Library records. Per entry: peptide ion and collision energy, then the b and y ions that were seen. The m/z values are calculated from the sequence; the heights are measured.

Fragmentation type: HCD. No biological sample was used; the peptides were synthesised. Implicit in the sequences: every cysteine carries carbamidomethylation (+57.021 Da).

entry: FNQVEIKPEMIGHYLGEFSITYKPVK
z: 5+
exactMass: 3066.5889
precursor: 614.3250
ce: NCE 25
mz         Abund      label
147.11     21         y1
262.12     46         b2
368.22     14         y6²⁺
390.18     16         b3
424.77     10         y7²⁺
468.28     11         y8²⁺
489.25     8          b4
541.82     45         y9²⁺
543.28     8          b9²⁺
580.31     8          y15³⁺
634.39     12         y5
634.85     14         y11²⁺
661.69     9          y17³⁺
691.39     20         y12²⁺
731.37     100        b6
735.44     29         y6
737.05     40         y19³⁺
772.92     12         y13²⁺
860.46     11         y22³⁺
END

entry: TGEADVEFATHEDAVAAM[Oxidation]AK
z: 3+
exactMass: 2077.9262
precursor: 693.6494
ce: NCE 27
mz         Abund      label
147.11     21         y1
159.08     59         b2
218.15     13         y2
288.12     60         b3
359.16     17         b4
436.22     6          y4
474.18     18         b5
507.26     19         y5
529.75     13         y10²⁺
580.27     7          y11²⁺
615.79     20         y12²⁺
689.33     29         y13²⁺
753.85     70         y14²⁺
792.39     8          y8
803.38     40         y15²⁺
860.90     67         y16²⁺
896.41     100        y17²⁺
920.40     8          b9
921.43     22         y9
960.94     42         y18²⁺
989.45     22         y19²⁺
1058.49    11         y10
1159.54    8          y11
END

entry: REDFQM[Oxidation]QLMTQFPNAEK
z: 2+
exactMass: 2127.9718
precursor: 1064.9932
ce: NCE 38
mz         Abund      label
147.11     13         y1
347.19     31         y3
401.18     34         b3
461.24     9          y4
532.75     9          b8²⁺
548.25     9          b4
558.29     100        y5
676.30     27         b5
705.36     24         y6
823.34     11         b6
951.40     11         b7
1064.48    96         b8
1065.50    65         y9
END

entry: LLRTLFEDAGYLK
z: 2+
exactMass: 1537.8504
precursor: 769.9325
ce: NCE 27
mz         Abund      label
147.11     71         y1
227.18     9          b2
260.20     86         y2
383.28     11         b3
423.26     10         y3
480.28     17         y4
494.78     10         b8²⁺
530.30     5          b9²⁺
551.32     95         y5
558.81     20         b10²⁺
597.41     7          b5
640.34     18         b11²⁺
656.85     7          y11²⁺
666.35     18         y6
696.88     4          b12²⁺
713.39     6          y12²⁺
744.48     8          b6
795.39     4          y7
873.52     17         b7
942.46     8          y8
988.55     100        b8
1055.54    4          y9
1059.58    14         b9
1116.60    58         b10
1156.59    11         y10
1279.67    84         b11
1392.75    52         b12
END

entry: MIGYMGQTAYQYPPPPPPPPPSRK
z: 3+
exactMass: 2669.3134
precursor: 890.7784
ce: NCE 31
mz         Abund      label
147.11     35         y1
245.13     30         b2
302.15     27         b3
341.21     26         y6²⁺
389.73     61         y7²⁺
438.26     80         y8²⁺
465.22     11         b4
486.78     60         y9²⁺
487.30     25         y4
535.31     40         y10²⁺
583.84     25         y11²⁺
584.35     31         y5
632.36     11         y12²⁺
681.40     55         y6
778.46     75         y7
875.51     100        y8
END

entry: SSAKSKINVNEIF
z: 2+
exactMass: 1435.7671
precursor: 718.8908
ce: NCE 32
mz         Abund      label
166.09     23         y1
175.07     25         b2
246.11     2          b3
279.17     27         y2
374.20     8          b4
408.21     2          y3
408.73     3          b8²⁺
458.27     14         b9²⁺
461.24     10         b5
515.29     15         b10²⁺
522.26     4          y4
532.29     1          y9²⁺
579.81     100        b11²⁺
589.33     12         b6
596.34     3          y10²⁺
636.35     28         b12²⁺
702.41     17         b7
816.46     14         b8
915.53     23         b9
976.55     1          y8
1029.57    9          b10
1063.58    7          y9
1158.61    22         b11
1191.67    2          y10
END